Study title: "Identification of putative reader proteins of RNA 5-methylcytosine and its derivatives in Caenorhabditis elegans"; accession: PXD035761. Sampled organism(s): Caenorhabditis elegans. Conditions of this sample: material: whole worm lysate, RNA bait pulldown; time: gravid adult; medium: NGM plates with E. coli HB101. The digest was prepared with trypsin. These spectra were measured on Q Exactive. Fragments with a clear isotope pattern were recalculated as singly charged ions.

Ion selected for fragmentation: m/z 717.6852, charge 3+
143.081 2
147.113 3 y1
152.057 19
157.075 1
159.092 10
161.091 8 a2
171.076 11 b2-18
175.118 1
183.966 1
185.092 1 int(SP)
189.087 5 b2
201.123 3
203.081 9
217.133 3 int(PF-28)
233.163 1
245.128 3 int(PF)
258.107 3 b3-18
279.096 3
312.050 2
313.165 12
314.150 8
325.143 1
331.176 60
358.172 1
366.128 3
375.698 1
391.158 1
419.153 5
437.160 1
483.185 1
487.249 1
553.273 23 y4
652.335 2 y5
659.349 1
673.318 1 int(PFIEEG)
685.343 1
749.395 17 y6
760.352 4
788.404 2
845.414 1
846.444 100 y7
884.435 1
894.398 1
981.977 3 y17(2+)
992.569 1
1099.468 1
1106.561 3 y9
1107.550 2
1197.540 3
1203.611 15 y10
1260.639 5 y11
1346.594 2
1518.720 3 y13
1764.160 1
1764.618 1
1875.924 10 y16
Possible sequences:
1. TSSPFIEEGPPYPPVPDH[Carbamidomethyl]K: medium, 65%
2. TSSPFIEEGPPYPPVPD[Carbamidomethyl]HK: very low, 10%
The fragments leave the site open.